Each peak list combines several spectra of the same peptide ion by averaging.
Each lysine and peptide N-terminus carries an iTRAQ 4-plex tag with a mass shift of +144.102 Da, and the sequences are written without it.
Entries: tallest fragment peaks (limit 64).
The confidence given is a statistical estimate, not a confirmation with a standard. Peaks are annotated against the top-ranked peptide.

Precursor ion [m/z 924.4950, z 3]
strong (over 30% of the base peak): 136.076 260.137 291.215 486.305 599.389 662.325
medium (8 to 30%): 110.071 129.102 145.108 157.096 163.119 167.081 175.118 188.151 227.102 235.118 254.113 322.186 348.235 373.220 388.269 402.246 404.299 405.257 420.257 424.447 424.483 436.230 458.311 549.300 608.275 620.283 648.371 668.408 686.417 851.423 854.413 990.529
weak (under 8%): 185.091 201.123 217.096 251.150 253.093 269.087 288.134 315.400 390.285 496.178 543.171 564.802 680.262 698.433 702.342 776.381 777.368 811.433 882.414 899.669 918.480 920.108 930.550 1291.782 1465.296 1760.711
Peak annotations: {"Imm-H": 110.071, "Imm-Y": 136.076, "cleaved tag": 145.108, "int. SP-28": 157.096, "int. SP-18": 167.081, "int. SP": 185.091, "int. LS": 201.123, "int. HD": 253.093, "b1": 260.137, "y1": 291.215, "b2": 373.220, "y2-18": 402.246, "y2": 420.257, "a3": 458.311, "b3": 486.305, "y3": 549.300, "b4": 599.389, "y4": 648.371, "b5-18": 668.408, "b5": 686.417, "y13^2": 851.423, "y7": 990.529}
Sequence: DILLSPSSIPIYSNHDNIVEEK, 99%

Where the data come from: The sample originates from Plasmodium falciparum. Which fragmentation method? HCD.